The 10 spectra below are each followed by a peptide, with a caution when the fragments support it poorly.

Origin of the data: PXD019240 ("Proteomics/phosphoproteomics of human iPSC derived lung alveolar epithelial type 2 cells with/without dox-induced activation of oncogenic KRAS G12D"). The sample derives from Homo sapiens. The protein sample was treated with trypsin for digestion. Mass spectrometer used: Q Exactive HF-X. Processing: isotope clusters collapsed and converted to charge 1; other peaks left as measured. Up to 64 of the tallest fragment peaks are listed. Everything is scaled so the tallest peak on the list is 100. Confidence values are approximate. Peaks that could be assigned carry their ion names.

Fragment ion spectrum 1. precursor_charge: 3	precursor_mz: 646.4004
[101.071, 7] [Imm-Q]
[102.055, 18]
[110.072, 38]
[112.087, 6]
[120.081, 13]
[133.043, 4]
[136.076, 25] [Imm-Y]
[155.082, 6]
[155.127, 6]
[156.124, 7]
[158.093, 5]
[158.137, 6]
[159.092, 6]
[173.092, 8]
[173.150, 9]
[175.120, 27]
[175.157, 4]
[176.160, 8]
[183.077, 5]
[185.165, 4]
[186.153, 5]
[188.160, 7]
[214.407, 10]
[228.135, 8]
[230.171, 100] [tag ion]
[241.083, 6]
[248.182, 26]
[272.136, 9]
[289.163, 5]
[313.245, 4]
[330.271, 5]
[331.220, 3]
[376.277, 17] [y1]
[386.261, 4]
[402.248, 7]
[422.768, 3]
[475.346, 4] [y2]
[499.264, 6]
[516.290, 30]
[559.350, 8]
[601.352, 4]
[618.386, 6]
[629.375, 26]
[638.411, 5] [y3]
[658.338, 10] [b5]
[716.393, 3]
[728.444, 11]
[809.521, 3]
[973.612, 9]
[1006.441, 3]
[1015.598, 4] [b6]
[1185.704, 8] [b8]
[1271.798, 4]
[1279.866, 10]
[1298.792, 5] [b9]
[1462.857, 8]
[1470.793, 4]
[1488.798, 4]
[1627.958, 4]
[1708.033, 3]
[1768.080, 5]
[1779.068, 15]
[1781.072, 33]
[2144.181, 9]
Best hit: (tmt)-GAGQDK(tmt)LGIYVK(tmt) isolated at M+1 [probable, 85%] or (tmt)-TFTQK(tmt)K(tmt)NLNR [outside chance, 10%]
More than one sequence is compatible with the scan.

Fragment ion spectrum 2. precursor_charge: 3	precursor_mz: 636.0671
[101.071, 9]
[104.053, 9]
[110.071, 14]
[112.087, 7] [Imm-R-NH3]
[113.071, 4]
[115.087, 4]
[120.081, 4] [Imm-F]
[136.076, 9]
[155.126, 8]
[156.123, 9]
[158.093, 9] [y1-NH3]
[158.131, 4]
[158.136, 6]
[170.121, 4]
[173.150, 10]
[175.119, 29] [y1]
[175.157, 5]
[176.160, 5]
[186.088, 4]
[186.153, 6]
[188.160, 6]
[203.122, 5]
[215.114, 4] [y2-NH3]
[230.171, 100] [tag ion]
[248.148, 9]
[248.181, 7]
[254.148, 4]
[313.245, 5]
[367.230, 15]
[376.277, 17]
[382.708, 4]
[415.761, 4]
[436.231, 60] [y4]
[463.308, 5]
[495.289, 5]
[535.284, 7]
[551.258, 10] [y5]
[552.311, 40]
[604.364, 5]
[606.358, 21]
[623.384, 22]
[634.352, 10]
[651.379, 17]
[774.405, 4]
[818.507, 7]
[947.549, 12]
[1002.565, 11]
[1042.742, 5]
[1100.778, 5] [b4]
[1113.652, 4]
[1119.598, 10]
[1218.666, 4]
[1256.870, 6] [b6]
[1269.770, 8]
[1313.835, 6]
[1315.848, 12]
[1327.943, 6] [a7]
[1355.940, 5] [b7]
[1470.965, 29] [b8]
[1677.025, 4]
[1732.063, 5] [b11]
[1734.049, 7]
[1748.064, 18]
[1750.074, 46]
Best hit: (tmt)-GK(tmt)VK(tmt)VGVN(deam)GFGR [uncertain, 50%]

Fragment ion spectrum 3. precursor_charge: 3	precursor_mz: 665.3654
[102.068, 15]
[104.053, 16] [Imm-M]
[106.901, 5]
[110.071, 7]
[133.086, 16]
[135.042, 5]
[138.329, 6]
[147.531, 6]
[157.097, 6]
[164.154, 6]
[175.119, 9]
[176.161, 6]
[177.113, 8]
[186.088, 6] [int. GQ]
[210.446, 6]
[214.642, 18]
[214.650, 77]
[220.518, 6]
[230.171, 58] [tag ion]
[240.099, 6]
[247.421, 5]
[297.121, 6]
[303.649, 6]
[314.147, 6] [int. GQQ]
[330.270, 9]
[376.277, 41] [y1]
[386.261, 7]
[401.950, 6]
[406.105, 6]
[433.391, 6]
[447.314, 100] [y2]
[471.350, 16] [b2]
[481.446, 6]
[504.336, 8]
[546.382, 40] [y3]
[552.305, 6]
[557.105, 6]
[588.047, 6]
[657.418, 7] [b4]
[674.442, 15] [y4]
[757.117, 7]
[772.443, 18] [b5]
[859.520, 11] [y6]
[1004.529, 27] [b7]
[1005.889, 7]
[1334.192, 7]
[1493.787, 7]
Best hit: LK(tmt)EGDTMMGQQVAK(tmt) [secure, 99%]

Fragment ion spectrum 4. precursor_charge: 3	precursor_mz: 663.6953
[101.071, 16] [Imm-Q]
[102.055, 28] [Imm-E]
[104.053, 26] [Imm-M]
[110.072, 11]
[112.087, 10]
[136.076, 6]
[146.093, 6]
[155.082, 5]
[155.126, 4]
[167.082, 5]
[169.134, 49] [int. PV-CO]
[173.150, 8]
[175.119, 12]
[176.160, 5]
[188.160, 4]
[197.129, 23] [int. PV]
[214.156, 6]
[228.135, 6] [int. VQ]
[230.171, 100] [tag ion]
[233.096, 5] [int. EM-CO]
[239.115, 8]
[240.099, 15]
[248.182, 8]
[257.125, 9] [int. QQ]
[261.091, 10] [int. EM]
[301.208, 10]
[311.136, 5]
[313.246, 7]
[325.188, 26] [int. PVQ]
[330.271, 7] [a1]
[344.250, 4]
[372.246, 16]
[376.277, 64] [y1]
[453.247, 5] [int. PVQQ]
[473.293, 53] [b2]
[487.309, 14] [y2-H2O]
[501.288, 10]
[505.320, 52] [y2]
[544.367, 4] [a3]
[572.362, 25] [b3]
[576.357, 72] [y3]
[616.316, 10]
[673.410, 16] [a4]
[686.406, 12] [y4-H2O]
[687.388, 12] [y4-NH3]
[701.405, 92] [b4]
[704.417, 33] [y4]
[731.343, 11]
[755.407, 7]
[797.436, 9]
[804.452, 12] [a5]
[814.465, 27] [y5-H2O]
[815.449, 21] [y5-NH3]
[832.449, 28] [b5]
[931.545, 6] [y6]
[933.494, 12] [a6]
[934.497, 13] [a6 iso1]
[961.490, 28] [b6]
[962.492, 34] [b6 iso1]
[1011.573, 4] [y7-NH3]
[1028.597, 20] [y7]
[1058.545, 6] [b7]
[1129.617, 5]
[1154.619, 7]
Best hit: K(tmt)DVEMEPVQQAEK(tmt) [secure, 99%]

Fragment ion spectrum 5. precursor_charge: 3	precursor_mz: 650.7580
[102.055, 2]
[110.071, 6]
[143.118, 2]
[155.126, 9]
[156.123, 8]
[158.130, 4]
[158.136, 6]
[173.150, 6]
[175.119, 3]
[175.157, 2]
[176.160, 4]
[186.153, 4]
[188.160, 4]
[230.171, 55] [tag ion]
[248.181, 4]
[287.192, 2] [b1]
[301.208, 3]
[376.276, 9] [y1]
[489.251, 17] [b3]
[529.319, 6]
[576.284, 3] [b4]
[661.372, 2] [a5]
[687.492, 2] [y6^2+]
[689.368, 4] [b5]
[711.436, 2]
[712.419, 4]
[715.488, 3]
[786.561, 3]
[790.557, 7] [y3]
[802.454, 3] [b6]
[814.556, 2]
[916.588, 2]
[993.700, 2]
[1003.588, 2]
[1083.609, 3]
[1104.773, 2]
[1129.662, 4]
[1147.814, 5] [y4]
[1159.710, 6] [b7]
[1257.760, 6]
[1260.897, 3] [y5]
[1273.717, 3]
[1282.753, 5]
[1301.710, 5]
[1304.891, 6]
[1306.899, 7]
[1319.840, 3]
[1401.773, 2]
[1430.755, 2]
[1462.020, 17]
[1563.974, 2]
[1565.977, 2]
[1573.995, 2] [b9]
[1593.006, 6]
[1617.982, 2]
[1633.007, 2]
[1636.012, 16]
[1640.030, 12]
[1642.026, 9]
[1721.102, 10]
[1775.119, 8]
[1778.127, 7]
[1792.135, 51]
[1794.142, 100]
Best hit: (tmt)-GSDSLIK(tmt)GK(tmt)K(tmt) isolated at M+1 [probable, 90%]

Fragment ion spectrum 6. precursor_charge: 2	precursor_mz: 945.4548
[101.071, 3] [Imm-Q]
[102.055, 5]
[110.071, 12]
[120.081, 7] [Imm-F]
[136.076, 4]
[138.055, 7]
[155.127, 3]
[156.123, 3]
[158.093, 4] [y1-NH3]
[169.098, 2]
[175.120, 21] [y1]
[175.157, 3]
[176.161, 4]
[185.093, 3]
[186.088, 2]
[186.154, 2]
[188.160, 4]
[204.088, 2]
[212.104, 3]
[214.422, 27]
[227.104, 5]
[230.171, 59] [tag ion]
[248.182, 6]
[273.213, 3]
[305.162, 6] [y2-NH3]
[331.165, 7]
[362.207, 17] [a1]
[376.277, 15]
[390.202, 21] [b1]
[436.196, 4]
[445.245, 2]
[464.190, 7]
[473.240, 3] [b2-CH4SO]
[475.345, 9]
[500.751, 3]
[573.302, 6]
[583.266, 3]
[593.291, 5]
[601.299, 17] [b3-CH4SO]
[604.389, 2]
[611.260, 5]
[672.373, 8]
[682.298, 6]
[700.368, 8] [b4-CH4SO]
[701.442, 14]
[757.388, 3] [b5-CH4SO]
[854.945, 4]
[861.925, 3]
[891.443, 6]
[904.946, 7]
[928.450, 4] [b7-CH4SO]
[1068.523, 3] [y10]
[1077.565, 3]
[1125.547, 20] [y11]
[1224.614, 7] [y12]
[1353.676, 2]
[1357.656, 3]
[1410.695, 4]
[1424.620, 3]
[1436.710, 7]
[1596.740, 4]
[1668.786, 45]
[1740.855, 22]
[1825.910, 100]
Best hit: (tmt)-C(cam)M(ox)QVGGNANATAFFR isolated at M+1 [probable, 85%]

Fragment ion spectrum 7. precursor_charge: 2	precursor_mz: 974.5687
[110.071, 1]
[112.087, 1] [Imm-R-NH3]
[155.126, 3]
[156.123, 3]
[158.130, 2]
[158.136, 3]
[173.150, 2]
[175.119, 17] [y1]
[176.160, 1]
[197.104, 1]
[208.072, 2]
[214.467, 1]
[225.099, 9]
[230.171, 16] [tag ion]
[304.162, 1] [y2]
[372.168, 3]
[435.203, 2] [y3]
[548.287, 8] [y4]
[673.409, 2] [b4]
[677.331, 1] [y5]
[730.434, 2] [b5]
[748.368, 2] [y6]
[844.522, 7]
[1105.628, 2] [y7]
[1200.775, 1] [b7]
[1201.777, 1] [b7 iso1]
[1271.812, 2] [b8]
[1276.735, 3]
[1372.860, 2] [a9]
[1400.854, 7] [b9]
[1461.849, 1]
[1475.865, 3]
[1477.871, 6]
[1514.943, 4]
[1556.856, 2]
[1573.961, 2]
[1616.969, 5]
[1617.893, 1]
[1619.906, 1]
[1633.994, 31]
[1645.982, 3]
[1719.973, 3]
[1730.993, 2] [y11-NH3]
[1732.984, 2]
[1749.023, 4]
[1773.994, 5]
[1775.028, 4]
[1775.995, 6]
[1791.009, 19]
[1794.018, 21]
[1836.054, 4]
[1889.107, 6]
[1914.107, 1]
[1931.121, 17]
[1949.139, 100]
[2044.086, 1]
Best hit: LSDK(tmt)GLK(tmt)AELMER [probable, 90%]

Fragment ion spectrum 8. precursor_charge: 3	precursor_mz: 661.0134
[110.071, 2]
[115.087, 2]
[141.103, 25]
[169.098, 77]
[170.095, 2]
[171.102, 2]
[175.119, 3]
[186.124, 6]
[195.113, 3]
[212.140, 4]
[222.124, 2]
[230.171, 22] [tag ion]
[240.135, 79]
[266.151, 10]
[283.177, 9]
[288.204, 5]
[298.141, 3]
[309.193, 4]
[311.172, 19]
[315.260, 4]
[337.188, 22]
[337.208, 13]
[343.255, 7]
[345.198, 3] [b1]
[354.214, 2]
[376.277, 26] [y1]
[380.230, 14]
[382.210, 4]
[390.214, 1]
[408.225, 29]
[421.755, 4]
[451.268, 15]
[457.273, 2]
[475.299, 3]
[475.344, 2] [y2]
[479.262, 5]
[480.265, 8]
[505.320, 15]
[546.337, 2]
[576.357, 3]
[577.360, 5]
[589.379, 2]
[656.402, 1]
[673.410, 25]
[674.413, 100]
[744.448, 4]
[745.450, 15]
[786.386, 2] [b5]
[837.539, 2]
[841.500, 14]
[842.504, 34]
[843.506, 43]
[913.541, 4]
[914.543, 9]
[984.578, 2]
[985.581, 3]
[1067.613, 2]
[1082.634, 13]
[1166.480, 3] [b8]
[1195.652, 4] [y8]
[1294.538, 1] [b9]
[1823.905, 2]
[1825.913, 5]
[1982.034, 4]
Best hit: (tmt)-DQTPDENDQVIVK(tmt) with a sodium ion in place of a proton (+21.982 Da) (unlocalised) [uncertain, 40%]

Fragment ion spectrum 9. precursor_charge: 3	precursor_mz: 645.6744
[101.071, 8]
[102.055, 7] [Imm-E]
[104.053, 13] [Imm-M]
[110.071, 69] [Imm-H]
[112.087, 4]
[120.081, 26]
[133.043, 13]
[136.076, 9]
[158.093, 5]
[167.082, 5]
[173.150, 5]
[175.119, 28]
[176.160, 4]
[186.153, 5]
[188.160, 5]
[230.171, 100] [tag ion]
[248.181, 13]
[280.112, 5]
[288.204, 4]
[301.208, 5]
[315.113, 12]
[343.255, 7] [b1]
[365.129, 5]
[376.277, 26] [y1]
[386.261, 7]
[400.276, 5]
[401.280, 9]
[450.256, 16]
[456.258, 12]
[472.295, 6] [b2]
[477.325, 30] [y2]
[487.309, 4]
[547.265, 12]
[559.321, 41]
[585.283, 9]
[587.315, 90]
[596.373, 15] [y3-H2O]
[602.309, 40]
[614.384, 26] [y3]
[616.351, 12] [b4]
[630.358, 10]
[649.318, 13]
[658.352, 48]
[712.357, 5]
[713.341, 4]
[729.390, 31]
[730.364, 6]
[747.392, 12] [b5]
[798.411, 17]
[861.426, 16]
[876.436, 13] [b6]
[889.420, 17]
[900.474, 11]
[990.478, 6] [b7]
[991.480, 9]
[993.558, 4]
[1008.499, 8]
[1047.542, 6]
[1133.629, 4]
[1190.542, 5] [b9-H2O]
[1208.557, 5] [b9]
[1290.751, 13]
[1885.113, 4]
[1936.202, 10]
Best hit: (tmt)-LESGMQ(deam)NMSIHTK(tmt) [probable, 90%] or (tmt)-LESGMQN(deam)MSIHTK(tmt) [outside chance, 10%]
Same sequence; the site is what is uncertain.

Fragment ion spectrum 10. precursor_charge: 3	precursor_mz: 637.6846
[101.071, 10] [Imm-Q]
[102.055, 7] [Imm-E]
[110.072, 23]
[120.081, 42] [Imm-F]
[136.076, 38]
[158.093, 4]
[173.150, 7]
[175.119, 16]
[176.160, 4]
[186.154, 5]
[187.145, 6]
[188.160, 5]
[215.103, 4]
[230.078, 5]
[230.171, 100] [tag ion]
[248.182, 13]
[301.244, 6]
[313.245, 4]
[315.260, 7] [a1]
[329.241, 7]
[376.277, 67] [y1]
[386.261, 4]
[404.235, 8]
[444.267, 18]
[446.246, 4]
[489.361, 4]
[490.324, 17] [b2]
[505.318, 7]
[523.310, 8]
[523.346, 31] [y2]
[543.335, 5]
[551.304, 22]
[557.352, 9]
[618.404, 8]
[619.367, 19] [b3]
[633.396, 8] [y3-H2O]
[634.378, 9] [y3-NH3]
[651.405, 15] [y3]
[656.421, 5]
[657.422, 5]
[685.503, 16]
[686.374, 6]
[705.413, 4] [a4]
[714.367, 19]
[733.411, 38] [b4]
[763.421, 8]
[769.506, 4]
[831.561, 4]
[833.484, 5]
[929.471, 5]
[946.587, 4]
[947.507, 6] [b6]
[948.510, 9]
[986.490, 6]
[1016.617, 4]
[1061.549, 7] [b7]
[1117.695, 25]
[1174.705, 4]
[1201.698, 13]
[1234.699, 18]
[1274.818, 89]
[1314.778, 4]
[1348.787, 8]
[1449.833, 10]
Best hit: (tmt)-LFENVDNAQQFK(tmt) [secure, 99%]